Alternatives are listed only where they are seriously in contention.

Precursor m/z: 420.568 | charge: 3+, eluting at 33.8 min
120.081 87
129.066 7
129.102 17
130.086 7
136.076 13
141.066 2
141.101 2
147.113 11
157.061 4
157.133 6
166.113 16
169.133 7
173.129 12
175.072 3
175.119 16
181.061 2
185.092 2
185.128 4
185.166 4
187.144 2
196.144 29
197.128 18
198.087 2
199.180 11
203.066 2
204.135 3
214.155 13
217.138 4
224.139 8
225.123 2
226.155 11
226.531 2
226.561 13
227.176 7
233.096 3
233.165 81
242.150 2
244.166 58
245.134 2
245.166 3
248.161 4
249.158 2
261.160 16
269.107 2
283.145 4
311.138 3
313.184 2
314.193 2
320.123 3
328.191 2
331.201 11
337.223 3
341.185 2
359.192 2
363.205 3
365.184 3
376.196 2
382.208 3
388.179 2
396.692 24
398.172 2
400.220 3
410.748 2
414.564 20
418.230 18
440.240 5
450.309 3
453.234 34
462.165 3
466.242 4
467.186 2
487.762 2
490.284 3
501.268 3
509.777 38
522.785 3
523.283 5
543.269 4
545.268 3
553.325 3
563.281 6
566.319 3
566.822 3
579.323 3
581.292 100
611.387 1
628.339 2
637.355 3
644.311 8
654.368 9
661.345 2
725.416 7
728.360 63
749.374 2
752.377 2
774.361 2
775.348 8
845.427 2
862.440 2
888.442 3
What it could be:
1. QIILMTNDRR	99%
Modifications: none
Explained intensity: 22%
Bonds covered: 6 of 9
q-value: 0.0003
Protein's organism: Fervidobacterium pennivorans
Ion assignments:
m/z 166.113: y2^2+
m/z 175.119: y1
m/z 214.155: a2
m/z 224.139: b2-H2O
m/z 225.123: b2-NH3
m/z 242.150: b2
m/z 314.193: y2-NH3
m/z 337.223: b3-H2O
m/z 388.179: y6-NH3^2+
m/z 396.692: y6^2+
m/z 414.564: prec-H2O^3+
m/z 450.309: b4-H2O
m/z 453.234: y7^2+
m/z 462.165: internal-MTND
m/z 501.268: y8-NH3^2+
m/z 509.777: y8^2+
m/z 543.269: y4-NH3
m/z 566.319: y9^2+
m/z 566.822: y9^2+ iso1
m/z 644.311: y5-NH3
m/z 774.361: y6-H2O
m/z 775.348: y6-NH3
m/z 888.442: y7-NH3

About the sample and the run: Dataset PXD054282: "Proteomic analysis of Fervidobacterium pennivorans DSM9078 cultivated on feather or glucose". Sampled organism(s): Fervidobacterium pennivorans DSM 9078. Recorded for this sample: strain: DSM 9078; genome: CP003260. Digestion was done with trypsin. MS/MS acquired on Orbitrap Exploris 480.